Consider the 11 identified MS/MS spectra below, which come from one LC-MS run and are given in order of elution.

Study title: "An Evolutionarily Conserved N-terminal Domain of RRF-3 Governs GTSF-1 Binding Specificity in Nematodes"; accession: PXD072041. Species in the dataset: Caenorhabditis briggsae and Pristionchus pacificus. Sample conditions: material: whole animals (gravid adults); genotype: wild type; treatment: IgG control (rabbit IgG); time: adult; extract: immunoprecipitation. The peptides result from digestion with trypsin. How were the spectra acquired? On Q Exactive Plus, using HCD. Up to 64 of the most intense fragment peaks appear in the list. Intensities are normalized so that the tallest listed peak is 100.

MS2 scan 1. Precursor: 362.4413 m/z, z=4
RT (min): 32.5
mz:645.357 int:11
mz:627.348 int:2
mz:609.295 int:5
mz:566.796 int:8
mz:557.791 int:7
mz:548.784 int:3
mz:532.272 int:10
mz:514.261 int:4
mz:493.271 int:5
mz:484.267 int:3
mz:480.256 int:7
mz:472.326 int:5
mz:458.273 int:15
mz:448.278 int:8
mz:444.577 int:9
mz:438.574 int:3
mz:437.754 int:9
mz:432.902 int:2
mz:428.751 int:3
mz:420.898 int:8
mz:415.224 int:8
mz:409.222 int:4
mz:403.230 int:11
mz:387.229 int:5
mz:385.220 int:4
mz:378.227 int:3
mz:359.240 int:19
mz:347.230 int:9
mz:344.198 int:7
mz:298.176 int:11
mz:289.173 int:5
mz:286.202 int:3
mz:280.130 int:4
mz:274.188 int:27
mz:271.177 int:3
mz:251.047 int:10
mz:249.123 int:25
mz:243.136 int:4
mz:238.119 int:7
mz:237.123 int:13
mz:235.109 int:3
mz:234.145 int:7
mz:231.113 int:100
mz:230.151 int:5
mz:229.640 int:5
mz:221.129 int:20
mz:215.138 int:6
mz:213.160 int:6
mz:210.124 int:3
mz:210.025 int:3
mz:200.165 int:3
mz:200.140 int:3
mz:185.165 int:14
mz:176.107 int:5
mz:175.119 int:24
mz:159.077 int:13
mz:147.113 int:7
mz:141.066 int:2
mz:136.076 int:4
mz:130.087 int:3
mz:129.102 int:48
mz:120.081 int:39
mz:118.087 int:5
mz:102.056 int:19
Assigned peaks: y1 at 175.119 | y2 at 274.188 | y3 at 403.230 | y4 at 532.272 | y5 at 645.357 | y6++ at 387.229 | y7++ at 437.754 | y9++ at 566.796 | y10+++ at 420.898 | y11+++ at 444.577 | y3-H2O at 385.220 | y4-H2O at 514.261 | y5-H2O at 627.348 | y6-H2O++ at 378.227 | y7-H2O++ at 428.751 | y8-H2O++ at 493.271 | y9-H2O++ at 557.791 | a2 at 159.077 | Imm-E at 102.056
Ranking:
1. DAKEETKLEEVR (confidence 0.99)
Formula: C60H103N17O24; Theoretical neutral mass: 1445.7362 Da; Residues whose order the peaks leave open: none

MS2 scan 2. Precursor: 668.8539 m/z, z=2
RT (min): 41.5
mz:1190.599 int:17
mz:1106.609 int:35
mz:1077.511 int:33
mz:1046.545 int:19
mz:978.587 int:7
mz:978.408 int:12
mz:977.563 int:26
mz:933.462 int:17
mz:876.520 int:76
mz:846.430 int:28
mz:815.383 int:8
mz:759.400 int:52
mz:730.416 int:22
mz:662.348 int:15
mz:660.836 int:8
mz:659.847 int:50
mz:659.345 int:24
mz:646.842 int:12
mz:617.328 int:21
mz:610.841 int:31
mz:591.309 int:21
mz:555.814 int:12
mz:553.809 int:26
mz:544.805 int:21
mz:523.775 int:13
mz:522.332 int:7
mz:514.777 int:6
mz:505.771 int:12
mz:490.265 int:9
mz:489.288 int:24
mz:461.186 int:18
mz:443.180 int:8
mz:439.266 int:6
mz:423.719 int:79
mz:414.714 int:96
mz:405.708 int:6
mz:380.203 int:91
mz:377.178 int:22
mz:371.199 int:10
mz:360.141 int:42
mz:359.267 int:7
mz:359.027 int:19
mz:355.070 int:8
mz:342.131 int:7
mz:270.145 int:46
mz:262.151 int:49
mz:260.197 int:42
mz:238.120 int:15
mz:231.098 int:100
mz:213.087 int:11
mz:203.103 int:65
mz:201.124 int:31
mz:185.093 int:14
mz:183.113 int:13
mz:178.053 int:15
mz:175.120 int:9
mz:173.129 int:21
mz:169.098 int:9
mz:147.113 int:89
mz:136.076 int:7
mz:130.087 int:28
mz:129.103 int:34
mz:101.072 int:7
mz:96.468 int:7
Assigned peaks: y1 at 147.113 | y2 at 260.197 | y3 at 359.267 | y4 at 522.332 | y7 at 876.520 | y8 at 977.563 | y8++ at 489.288 | y9 at 1106.609 | y9++ at 553.809 | b2 at 231.098 | b3 at 360.141 | b4 at 461.186 | b7 at 815.383 | b9 at 1077.511 | b10 at 1190.599 | y1-H2O at 129.103 | y1-NH3 at 130.087 | y9-H2O++ at 544.805 | b2-H2O at 213.087 | b3-H2O at 342.131 | b4-H2O at 443.180 | a2 at 203.103 | precursor-H2O++ at 659.847 | int(PKEYV) at 617.328 | int(PKEYVI) at 730.416 | Imm-Y at 136.076
Ranking:
1. TEETPKEYVIK (confidence 0.99)
Formula: C60H97N13O21; Theoretical neutral mass: 1335.6922 Da; Residues whose order the peaks leave open: T1-E2, P5-E7

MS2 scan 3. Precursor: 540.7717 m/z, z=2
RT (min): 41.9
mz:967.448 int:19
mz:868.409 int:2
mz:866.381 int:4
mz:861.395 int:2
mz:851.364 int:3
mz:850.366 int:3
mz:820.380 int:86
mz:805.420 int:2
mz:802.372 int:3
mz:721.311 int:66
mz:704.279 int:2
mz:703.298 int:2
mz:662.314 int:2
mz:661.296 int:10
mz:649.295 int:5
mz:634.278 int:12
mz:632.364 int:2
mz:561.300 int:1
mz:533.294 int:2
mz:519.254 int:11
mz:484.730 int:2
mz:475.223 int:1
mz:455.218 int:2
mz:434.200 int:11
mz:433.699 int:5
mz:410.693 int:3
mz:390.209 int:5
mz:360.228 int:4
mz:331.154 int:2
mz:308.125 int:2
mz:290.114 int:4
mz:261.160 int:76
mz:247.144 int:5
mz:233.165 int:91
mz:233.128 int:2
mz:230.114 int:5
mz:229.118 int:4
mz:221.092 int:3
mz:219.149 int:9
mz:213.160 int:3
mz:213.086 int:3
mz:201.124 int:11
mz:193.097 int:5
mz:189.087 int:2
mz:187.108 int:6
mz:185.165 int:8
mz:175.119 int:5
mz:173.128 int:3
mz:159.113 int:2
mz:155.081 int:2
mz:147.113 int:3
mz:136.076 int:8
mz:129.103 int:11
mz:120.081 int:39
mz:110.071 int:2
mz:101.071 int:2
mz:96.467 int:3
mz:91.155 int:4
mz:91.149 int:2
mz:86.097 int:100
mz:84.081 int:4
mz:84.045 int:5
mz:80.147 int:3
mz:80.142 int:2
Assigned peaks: y1 at 175.119 | y3 at 390.209 | y4 at 519.254 | y5 at 634.278 | y6 at 721.311 | y7 at 820.380 | y7++ at 410.693 | y8 at 967.448 | b2 at 261.160 | b3 at 360.228 | y6-H2O at 703.298 | y6-NH3 at 704.279 | y7-H2O at 802.372 | y8-H2O++ at 475.223 | a2 at 233.165 | int(VS-CO) at 159.113 | int(VS) at 187.108 | int(FV-CO) at 219.149 | int(FV) at 247.144 | Imm-E-H2O at 84.045 | Imm-L/I at 86.097 | Imm-F at 120.081
Ranking:
1. IFVSDETNR (confidence 0.99)
Formula: C46H73N13O17; Theoretical neutral mass: 1079.5247 Da; Residues whose order the peaks leave open: T7-N8

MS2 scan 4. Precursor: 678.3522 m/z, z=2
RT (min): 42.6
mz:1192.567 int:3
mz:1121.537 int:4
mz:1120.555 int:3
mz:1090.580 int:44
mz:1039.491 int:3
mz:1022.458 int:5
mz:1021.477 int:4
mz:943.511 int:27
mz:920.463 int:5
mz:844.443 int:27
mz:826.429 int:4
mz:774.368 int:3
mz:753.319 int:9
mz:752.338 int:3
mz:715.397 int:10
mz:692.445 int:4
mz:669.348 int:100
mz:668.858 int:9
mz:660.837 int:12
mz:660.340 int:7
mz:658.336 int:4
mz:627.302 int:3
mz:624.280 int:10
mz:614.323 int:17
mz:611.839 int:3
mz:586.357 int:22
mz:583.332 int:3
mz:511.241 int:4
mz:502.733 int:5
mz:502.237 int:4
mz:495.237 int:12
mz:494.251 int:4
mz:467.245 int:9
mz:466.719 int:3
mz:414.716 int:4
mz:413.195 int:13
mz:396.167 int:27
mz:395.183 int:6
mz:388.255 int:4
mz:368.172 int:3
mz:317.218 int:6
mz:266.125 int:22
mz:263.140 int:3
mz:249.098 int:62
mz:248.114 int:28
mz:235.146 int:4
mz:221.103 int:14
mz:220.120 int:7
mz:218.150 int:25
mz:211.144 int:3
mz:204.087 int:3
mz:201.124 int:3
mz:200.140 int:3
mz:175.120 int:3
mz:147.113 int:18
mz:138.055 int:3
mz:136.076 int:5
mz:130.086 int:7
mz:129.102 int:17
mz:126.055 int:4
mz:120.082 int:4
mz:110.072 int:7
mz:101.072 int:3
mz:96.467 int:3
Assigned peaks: y1 at 147.113 | y2 at 218.150 | y3 at 317.218 | y4 at 388.255 | y6 at 586.357 | y7 at 715.397 | y8 at 844.443 | y9 at 943.511 | y10 at 1090.580 | y11++ at 614.323 | b2 at 266.125 | b3 at 413.195 | b9 at 1039.491 | y1-H2O at 129.102 | y1-NH3 at 130.086 | y2-H2O at 200.140 | y2-NH3 at 201.124 | y8-H2O at 826.429 | b2-H2O at 248.114 | b2-NH3 at 249.098 | b3-H2O at 395.183 | b3-NH3 at 396.167 | b4-H2O at 494.251 | b4-NH3 at 495.237 | b5-NH3 at 624.280 | b6-H2O at 752.338 | b6-NH3 at 753.319 | b9-H2O at 1021.477 | b9-NH3 at 1022.458 | b9-H2O++ at 511.241 | b10-NH3 at 1121.537 | b11-NH3 at 1192.567 | a1 at 101.072 | precursor-H2O++ at 669.348 | Imm-H at 110.072 | Imm-F at 120.082
Ranking:
1. QHFVEEPTAVAK (confidence 0.99)
Formula: C61H94N16O19; Theoretical neutral mass: 1354.6881 Da; Residues whose order the peaks leave open: P7-T8

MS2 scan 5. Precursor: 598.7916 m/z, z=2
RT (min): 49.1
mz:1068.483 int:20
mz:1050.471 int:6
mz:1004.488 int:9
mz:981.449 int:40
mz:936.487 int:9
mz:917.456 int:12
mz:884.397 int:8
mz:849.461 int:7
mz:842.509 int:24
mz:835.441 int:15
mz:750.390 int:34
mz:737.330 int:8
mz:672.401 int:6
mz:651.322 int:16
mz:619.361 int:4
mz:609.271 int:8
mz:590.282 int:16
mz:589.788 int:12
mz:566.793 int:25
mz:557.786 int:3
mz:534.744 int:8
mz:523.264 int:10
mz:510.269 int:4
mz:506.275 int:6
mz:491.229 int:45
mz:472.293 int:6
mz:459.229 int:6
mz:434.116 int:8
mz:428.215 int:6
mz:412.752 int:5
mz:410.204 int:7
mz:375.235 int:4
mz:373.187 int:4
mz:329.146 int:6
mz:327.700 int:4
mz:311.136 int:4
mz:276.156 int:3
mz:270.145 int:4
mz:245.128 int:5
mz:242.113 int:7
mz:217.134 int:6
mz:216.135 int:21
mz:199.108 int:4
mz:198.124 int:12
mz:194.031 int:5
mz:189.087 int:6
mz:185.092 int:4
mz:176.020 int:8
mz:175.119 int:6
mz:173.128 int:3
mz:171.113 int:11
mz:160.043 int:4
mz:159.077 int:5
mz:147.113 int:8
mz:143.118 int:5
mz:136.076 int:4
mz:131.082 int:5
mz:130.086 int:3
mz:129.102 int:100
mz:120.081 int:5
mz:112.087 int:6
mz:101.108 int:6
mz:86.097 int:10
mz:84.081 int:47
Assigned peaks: y1 at 147.113 | y2 at 276.156 | y4 at 609.271 | y5 at 737.330 | y6 at 884.397 | y7 at 981.449 | y7++ at 491.229 | y8 at 1068.483 | y8++ at 534.744 | b2 at 216.135 | b8 at 1050.471 | y1-H2O at 129.102 | y1-NH3 at 130.086 | y7-CH4SO at 917.456 | y7-CH4SO++ at 459.229 | y8-CH4SO at 1004.488 | b2-H2O at 198.124 | b2-NH3 at 199.108 | a1 at 101.108 | precursor-CH4SO++ at 566.793 | precursor-H2O++ at 589.788 | precursor-NH3++ at 590.282 | int(PFQ) at 373.187 | Imm-K-NH3 at 84.081 | Imm-F at 120.081
Ranking:
1. KSPFQWM[Oxidation]EK (confidence 0.99)
Formula: C55H81N13O15S; Theoretical neutral mass: 1195.5696 Da; Residues whose order the peaks leave open: W6-M7

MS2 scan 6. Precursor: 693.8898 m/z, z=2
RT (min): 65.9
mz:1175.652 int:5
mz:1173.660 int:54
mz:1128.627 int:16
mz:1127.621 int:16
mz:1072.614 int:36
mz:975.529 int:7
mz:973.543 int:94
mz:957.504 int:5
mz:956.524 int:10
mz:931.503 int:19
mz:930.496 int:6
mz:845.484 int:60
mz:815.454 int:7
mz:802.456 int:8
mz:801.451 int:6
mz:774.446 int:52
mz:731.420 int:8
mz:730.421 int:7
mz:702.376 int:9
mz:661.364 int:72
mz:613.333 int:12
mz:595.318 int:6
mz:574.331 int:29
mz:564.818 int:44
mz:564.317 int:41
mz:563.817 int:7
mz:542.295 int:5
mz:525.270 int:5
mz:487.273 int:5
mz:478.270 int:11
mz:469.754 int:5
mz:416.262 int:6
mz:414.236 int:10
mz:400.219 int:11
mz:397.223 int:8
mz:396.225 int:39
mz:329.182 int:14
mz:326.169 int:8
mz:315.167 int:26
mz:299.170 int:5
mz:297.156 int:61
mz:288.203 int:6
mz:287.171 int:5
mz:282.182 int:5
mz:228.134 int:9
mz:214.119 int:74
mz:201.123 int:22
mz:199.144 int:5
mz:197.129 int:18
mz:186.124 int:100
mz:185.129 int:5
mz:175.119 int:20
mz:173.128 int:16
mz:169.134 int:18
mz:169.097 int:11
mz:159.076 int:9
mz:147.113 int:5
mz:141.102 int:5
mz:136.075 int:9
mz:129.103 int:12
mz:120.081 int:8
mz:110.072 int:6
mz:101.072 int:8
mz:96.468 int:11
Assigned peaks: y1 at 175.119 | y2 at 288.203 | y4 at 416.262 | y6 at 574.331 | y7 at 661.364 | y8 at 774.446 | y9 at 845.484 | y10 at 973.543 | y10++ at 487.273 | y11 at 1072.614 | y12 at 1173.660 | b2 at 214.119 | b3 at 315.167 | b4 at 414.236 | b5 at 542.295 | b6 at 613.333 | y10-NH3 at 956.524 | y10-H2O++ at 478.270 | b3-H2O at 297.156 | b4-H2O at 396.225 | b5-NH3 at 525.270 | b6-H2O at 595.318 | a2 at 186.124 | a3 at 287.171 | int(GT) at 159.076 | int(VT-CO) at 173.128 | int(AI) at 185.129 | int(VT) at 201.123 | int(VQ) at 228.134 | int(VQA) at 299.170 | int(TVQ) at 329.182 | int(TVQA) at 400.219 | Imm-Q at 101.072
Ranking:
1. NVTVQAISGTGALR (confidence 0.99)
Formula: C58H103N19O20; Theoretical neutral mass: 1385.7627 Da; Residues whose order the peaks leave open: N1-V2, G9-T10, G11-A12

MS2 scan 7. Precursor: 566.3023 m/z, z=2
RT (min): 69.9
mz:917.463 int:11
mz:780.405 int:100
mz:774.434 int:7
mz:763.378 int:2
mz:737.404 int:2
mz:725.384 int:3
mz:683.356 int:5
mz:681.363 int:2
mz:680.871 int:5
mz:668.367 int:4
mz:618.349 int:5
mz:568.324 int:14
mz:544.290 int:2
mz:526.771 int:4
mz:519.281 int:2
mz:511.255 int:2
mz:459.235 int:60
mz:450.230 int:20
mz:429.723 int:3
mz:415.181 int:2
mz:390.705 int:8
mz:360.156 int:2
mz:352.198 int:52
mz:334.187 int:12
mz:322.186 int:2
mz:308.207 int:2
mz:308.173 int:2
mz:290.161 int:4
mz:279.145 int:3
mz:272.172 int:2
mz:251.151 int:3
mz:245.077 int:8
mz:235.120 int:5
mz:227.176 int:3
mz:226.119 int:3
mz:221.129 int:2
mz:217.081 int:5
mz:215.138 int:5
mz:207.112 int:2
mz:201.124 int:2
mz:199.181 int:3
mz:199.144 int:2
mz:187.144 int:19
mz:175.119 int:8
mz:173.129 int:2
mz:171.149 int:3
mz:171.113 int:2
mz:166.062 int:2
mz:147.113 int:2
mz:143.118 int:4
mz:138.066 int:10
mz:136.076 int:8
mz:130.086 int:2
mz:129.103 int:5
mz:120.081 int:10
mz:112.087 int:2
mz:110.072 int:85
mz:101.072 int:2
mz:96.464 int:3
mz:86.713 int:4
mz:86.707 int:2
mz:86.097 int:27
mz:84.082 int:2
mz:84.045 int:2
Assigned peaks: y1 at 175.119 | y2 at 322.186 | y4 at 568.324 | y5 at 683.356 | y6 at 780.405 | y6++ at 390.705 | y7 at 917.463 | y7++ at 459.235 | b2 at 215.138 | b3 at 352.198 | y6-NH3 at 763.378 | y7-H2O++ at 450.230 | b3-H2O at 334.187 | a2 at 187.144 | int(HP) at 235.120 | int(LH) at 251.151 | int(PDF) at 360.156 | Imm-L/I at 86.097 | Imm-H at 110.072 | Imm-R-NH3 at 112.087 | Imm-F at 120.081
Ranking:
1. TLHPDFVFR (confidence 0.99)
Formula: C54H78N14O13; Theoretical neutral mass: 1130.5873 Da; Residues whose order the peaks leave open: T1-L2, F6-V7

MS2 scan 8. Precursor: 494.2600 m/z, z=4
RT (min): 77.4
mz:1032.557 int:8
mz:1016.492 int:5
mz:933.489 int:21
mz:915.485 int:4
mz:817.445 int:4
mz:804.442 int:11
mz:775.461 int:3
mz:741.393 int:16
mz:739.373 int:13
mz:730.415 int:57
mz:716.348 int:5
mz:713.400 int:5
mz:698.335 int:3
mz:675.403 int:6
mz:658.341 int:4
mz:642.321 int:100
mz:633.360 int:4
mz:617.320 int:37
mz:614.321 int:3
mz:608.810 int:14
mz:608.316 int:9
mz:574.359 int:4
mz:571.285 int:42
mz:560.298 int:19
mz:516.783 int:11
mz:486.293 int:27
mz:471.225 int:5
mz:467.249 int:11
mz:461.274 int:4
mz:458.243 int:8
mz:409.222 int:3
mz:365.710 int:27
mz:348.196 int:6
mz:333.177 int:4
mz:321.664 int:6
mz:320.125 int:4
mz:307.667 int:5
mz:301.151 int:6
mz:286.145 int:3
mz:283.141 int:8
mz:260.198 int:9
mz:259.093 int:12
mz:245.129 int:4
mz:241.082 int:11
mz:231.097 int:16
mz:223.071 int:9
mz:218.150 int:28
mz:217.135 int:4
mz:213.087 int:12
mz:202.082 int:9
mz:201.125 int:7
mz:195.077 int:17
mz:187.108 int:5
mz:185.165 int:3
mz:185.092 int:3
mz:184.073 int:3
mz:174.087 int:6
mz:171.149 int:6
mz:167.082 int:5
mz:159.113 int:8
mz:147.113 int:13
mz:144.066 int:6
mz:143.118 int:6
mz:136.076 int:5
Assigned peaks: y1 at 147.113 | y2 at 218.150 | y3 at 333.177 | y4 at 461.274 | y5 at 574.359 | y6 at 675.403 | y7 at 804.442 | y8 at 933.489 | y8++ at 467.249 | y9 at 1032.557 | y9++ at 516.783 | y10++ at 560.298 | y11++ at 617.320 | b5 at 571.285 | b5++ at 286.145 | b6 at 642.321 | b6++ at 321.664 | b7 at 741.393 | y2-NH3 at 201.125 | y8-H2O at 915.485 | y8-H2O++ at 458.243 | y11-H2O++ at 608.316 | y11-NH3++ at 608.810 | y12-NH3++ at 658.341 | a7 at 713.400 | int(SV-CO) at 159.113 | int(NS-CO) at 174.087 | int(NS-H2O) at 184.073 | int(SV) at 187.108 | int(NS) at 202.082 | int(ET-H2O) at 213.087 | int(ET) at 231.097 | int(EE-H2O) at 241.082 | int(EE) at 259.093 | int(VNS-H2O) at 283.141 | int(VNS) at 301.151
Ranking:
1. VRAEDAVNSVEETLKDAK (confidence 0.99)
Formula: C82H140N24O32; Theoretical neutral mass: 1973.0065 Da; Residues whose order the peaks leave open: V1-D5

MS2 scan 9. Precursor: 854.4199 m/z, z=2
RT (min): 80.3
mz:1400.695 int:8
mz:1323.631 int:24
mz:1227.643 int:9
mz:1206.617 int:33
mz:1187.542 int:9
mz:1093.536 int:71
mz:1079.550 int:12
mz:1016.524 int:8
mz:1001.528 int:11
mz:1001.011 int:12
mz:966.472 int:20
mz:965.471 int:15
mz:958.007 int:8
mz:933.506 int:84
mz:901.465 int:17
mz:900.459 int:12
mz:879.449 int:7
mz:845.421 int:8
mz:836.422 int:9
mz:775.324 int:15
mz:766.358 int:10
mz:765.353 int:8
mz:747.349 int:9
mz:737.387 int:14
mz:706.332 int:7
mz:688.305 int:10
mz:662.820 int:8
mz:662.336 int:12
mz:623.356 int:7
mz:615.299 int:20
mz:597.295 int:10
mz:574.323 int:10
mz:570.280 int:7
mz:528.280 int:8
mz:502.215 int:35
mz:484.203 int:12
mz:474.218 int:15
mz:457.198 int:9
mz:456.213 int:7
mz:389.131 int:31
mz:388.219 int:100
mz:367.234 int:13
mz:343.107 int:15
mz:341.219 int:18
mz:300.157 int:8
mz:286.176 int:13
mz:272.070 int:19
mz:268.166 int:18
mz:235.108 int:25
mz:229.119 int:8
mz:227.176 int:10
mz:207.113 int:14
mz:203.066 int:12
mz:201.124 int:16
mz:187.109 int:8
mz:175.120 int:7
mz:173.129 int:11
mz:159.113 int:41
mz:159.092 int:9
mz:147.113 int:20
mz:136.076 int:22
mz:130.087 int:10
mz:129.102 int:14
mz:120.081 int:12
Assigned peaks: y1 at 147.113 | y4 at 388.219 | y6 at 574.323 | y7 at 737.387 | y9 at 933.506 | y10 at 1093.536 | y11 at 1206.617 | b2 at 203.066 | b4 at 389.131 | b5 at 502.215 | b6 at 615.299 | b7 at 775.324 | y1-H2O at 129.102 | y1-NH3 at 130.087 | b5-H2O at 484.203 | b6-H2O at 597.295 | a5 at 474.218 | precursor-H2O++ at 845.421 | int(SV-CO) at 159.113 | int(SV) at 187.109 | int(DL-CO) at 201.124 | int(LL) at 227.176 | int(DL) at 229.119 | int(ADL) at 300.157 | Imm-Y at 136.076
Ranking:
1. SDADLLC[Carbamidomethyl]PVYSVPGSK (confidence 0.99)
Formula: C74H118N18O26S; Theoretical neutral mass: 1706.8185 Da; Residues whose order the peaks leave open: S1-D2, A3-D4, P8-V9, S11-V12, P13-S15

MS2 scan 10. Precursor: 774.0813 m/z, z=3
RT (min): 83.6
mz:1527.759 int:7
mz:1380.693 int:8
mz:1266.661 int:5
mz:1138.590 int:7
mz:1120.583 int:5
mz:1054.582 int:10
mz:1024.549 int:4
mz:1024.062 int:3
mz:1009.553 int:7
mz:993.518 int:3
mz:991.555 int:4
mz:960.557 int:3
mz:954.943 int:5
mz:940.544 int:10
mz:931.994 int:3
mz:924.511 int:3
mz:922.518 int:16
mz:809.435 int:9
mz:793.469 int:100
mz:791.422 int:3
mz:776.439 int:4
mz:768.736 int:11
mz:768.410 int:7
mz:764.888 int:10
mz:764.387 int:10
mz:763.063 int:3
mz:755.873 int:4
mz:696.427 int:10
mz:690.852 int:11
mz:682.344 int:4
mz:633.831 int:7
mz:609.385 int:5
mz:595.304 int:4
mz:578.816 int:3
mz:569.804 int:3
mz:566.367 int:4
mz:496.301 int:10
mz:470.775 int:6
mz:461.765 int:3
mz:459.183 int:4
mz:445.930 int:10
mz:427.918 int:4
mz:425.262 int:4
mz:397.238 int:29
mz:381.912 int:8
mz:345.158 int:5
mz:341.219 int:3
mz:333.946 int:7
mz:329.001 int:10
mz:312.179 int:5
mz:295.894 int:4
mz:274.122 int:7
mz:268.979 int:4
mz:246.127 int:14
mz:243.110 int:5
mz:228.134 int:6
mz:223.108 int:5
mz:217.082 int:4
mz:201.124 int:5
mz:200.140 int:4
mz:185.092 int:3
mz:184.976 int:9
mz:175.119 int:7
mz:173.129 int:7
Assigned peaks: y1 at 175.119 | y2 at 312.179 | y3 at 425.262 | y4 at 496.301 | y5 at 609.385 | y7 at 793.469 | y7++ at 397.238 | y8 at 940.544 | y8++ at 470.775 | y9 at 1054.582 | y16++ at 931.994 | y18++ at 1024.062 | b2 at 274.122 | b3 at 345.158 | b5 at 595.304 | b7 at 809.435 | b8 at 922.518 | b8++ at 461.765 | b9 at 1009.553 | b10 at 1138.590 | b10++ at 569.804 | b11 at 1266.661 | b11++ at 633.831 | b12 at 1380.693 | b12++ at 690.852 | b13 at 1527.759 | b13++ at 764.387 | y7-NH3 at 776.439 | b7-H2O at 791.422 | b10-H2O at 1120.583 | b12-NH3++ at 682.344 | b13-NH3++ at 755.873 | a2 at 246.127 | precursor-NH3+++ at 768.410 | int(LS-CO) at 173.129 | int(PS) at 185.092 | int(LS) at 201.124 | int(SE) at 217.082 | int(QN) at 243.110 | int(SEQN) at 459.183 | b13++ 13C at 764.888
Ranking:
1. C[Carbamidomethyl]IALHTLLSEQNFPSIAIHR (confidence 0.99)
Formula: C103H166N30O29S; Theoretical neutral mass: 2319.2158 Da; Residues whose order the peaks leave open: C1-I2, T6-L7, P14-S15

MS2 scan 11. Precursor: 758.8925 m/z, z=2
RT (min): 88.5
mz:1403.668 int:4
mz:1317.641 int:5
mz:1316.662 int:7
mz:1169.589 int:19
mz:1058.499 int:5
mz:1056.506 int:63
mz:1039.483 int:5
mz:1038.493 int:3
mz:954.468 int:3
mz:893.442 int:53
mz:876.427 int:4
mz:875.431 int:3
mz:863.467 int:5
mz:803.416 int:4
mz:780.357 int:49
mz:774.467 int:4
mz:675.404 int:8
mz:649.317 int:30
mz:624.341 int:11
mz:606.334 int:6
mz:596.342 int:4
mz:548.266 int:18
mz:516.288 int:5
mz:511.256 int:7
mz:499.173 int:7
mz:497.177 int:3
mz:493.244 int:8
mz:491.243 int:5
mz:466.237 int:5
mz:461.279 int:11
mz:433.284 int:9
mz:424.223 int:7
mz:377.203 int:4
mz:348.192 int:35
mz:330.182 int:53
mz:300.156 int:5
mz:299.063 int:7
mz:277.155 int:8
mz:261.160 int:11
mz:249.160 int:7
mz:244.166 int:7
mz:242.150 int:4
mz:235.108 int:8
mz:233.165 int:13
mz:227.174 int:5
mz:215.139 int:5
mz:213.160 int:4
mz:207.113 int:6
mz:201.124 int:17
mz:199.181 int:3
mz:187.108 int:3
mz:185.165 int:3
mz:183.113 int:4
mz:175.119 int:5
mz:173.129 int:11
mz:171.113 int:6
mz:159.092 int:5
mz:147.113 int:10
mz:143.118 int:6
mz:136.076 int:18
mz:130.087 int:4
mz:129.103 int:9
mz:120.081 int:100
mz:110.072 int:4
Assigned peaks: y1 at 147.113 | y3 at 377.203 | y4 at 491.243 | y5 at 548.266 | y6 at 649.317 | y7 at 780.357 | y8 at 893.442 | y9 at 1056.506 | y10 at 1169.589 | y11 at 1316.662 | b2 at 201.124 | b3 at 348.192 | b4 at 461.279 | b5 at 624.341 | y1-H2O at 129.103 | y1-NH3 at 130.087 | y8-H2O at 875.431 | y9-H2O at 1038.493 | y9-NH3 at 1039.483 | b2-H2O at 183.113 | b3-H2O at 330.182 | b5-H2O at 606.334 | a2 at 173.129 | a4 at 433.284 | a5 at 596.342 | int(SF-CO) at 207.113 | int(FL-CO) at 233.165 | int(SF) at 235.108 | int(LY-CO) at 249.160 | int(FL) at 261.160 | int(LY) at 277.155 | int(FLY) at 424.223 | int(SFLY) at 511.256 | Imm-F at 120.081 | Imm-Y at 136.076
Ranking:
1. LSFLYLMTGNTEK (confidence 0.99)
Formula: C69H109N15O21S; Theoretical neutral mass: 1515.7643 Da; Residues whose order the peaks leave open: L1-S2, T11-E12